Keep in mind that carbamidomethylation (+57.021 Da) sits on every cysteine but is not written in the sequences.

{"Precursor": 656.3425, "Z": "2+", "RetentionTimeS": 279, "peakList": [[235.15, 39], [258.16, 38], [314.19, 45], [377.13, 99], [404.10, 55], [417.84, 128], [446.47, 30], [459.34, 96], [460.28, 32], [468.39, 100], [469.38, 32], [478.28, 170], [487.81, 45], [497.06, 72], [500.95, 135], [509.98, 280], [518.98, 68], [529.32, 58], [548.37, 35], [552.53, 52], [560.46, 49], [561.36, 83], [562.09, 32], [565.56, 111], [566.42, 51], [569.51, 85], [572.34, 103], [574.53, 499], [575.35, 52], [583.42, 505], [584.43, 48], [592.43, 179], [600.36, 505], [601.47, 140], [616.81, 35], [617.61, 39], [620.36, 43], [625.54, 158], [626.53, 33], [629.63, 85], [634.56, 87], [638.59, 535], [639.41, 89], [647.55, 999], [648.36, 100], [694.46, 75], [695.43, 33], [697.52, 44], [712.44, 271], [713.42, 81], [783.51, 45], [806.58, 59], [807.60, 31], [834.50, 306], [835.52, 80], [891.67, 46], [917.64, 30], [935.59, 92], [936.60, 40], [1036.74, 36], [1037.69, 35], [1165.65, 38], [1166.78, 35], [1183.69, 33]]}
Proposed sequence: RVSWAPHTTEK
Conf.: 99%
Mods: none | Elemental formula: C58H90N18O17 | Calculated monoisotopic mass: 1310.6731 Da | Error: -2.0 ppm | Bond coverage: 6 of 10 | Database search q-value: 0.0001 | Protein match: Uncharacterized protein (Tb10.61.3155, Q388M2) | Position in protein: 45-55 | Protein's organism: Trypanosoma brucei | Precursor neutral mass: 1310.670 Da
Matched peaks:
258.16,y2-H2O
377.13,y3
417.84,b7++
468.39,b8++
478.28,y4
529.32,b4
569.51,y10-H2O++
572.34,a5
574.53,b10-H2O++
583.42,b10++ or b5-NH3
600.36,b5
601.47,b5 isotope
647.55,precursor-H2O++
694.46,y6-H2O
697.52,b6
712.44,y6
713.42,y6 isotope
783.51,y7
806.58,a7
834.50,b7
835.52,b7 isotope
917.64,b8-H2O
935.59,b8
936.60,b8 isotope
1165.65,b10
1166.78,b10 isotope

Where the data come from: The sample was sourced from Trypanosoma brucei brucei TREU927. Experimental condition: strain: TREU927; material: affinity-purified mitoribosomal small subunit assembly intermediate. Protease: trypsin. Instrument | LTQ Orbitrap Elite. Fragments were measured at unit resolution, so match them within 0.5 m/z.